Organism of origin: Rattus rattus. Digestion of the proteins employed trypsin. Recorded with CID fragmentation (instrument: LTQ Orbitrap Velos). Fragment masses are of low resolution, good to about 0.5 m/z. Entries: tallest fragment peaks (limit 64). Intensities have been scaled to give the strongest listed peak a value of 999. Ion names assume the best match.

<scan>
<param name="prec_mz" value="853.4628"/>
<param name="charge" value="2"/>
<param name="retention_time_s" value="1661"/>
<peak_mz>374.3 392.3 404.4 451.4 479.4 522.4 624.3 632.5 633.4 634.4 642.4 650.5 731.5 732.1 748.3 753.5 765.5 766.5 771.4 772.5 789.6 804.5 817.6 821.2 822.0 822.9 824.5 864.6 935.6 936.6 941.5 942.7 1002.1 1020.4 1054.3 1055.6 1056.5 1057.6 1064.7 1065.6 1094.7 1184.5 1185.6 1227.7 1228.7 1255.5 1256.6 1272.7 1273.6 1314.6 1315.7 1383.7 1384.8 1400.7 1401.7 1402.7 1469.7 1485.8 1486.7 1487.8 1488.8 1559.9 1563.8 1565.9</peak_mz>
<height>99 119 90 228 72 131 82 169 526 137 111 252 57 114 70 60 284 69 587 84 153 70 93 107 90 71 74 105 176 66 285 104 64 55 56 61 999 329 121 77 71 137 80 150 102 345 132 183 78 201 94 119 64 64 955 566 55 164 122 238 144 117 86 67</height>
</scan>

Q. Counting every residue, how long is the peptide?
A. It contains 10 residues.

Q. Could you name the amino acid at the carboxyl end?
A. K = lysine.

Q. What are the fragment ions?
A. 392.3 = b1; 451.4 = y1; 479.4 = b2; 522.4 = y2; 624.3 = b3-H2O; 632.5 = y3-H2O; 633.4 = y3-NH3; 634.4 = y3-NH3 isotope; 642.4 = b3; 650.5 = y3; 753.5 = b4-H2O; 765.5 = y4; 766.5 = y4 isotope; 771.4 = b4; 772.5 = b4 isotope; 824.5 = b5-H2O; 864.6 = y5; 935.6 = y6; 936.6 = y6 isotope; 941.5 = b6; 1056.5 = b7; 1057.6 = b7 isotope; 1064.7 = y7; 1065.6 = y7 isotope; 1184.5 = b8; 1185.6 = b8 isotope; 1227.7 = y8; 1228.7 = y8 isotope; 1255.5 = b9; 1256.6 = b9 isotope; 1314.6 = y9; 1315.7 = y9 isotope

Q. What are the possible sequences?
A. [iTRAQ8plex]-SSYEAVDQAK[iTRAQ8plex]
Assignment confidence: 99%